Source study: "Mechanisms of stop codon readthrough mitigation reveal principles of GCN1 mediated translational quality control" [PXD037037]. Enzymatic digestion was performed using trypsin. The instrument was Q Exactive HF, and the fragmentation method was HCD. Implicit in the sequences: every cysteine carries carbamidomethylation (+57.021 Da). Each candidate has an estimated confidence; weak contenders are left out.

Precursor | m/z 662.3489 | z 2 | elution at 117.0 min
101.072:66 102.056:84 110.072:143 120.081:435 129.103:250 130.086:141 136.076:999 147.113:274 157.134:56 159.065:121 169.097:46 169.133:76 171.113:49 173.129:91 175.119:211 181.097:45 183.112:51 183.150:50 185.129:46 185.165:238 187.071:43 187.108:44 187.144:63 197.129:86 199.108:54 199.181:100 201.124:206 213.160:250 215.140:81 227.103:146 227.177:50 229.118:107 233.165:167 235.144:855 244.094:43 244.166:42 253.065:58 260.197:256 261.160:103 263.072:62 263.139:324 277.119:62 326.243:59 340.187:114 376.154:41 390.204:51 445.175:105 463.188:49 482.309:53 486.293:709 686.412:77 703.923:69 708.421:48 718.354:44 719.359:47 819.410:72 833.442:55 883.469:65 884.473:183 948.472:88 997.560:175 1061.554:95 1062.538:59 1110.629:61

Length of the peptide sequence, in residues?
It contains 11 residues.

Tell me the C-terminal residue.
K = lysine.

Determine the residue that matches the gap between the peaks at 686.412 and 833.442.
For a gap of 147.030, the match is methionine (M) with oxidation, with residue mass 147.035.

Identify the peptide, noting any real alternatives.
YVLDM[Oxidation]SIPEIK
Probability correct: 99%
Alternatives: none found

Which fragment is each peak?
102.056: Imm-E, 129.103: y1-H2O, 130.086: y1-NH3, 136.076: Imm-Y, 147.113: y1, 173.129: internal SI-CO, 183.112: internal SI-H2O, 185.165: internal VL-CO, 199.108: internal PE-CO, 201.124: internal SI, 213.160: internal VL, 227.103: internal PE, 229.118: internal LD, 235.144: a2, 260.197: y2, 263.072: internal DM[Oxidation], 263.139: b2, 340.187: internal IPE, 376.154: internal LDM[Oxidation], 463.188: internal LDM[Oxidation]S, 486.293: y4, 686.412: y6, 833.442: y7, 884.473: y8-CH4SO, 948.472: y8, 997.560: y9-CH4SO, 1061.554: y9

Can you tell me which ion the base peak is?
What appears at m/z 136.076 is Imm-Y, namely the immonium ion of tyrosine.

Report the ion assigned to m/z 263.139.
m/z 263.139 corresponds to b2, i.e. the first 2 residues (YV), charge 1+.

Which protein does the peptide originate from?
Vacuolar protein sorting-associated protein 13 (vps-13a, Q94010, Caenorhabditis elegans), residues 2183 to 2193.

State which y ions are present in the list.
y1, y2, y4, y6, y7, y8 and y9.